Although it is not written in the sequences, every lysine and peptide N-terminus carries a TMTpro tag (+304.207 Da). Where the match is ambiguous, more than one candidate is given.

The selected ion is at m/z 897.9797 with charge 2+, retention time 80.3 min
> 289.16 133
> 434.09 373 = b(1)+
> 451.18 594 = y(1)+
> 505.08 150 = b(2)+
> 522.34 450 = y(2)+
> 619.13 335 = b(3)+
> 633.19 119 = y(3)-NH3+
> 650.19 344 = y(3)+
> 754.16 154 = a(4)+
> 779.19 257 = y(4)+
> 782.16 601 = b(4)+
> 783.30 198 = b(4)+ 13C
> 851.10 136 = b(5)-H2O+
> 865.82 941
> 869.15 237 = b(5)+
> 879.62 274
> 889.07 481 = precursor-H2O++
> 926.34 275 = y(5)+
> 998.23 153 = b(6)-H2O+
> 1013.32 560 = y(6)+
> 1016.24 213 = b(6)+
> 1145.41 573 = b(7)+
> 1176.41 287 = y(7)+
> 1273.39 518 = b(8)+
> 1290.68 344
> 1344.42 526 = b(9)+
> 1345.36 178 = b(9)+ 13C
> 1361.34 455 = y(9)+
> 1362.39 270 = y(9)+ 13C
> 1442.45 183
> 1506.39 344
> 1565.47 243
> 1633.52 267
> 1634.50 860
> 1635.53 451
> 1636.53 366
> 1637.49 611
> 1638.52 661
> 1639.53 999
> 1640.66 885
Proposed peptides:
- EANYSFEQAK (confidence 0.99)
Modified residues: only the fixed ones | Formula: C68[13C]14H125N15[15N]4O25 | Calculated monoisotopic mass: 1793.9445 Da | Share of listed intensity explained: 53% | Cleavages seen: 9 of 9

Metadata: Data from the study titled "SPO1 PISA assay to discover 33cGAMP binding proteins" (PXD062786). The sample was sourced from Bacillus phage SPO1. Recorded for this sample: material: phage-infected cell lysate; extract: soluble protein after heat treatment (PISA); multiplexed conditions: buffer control, 3′3′-cGAMP 200 µM, 3′3′-cGG 200 µM; heat gradient 48–58 °C. The proteins underwent trypsin digestion. Note that the data were acquired on Orbitrap Eclipse with CID fragmentation. Fragment masses are of low resolution, good to about 0.5 m/z.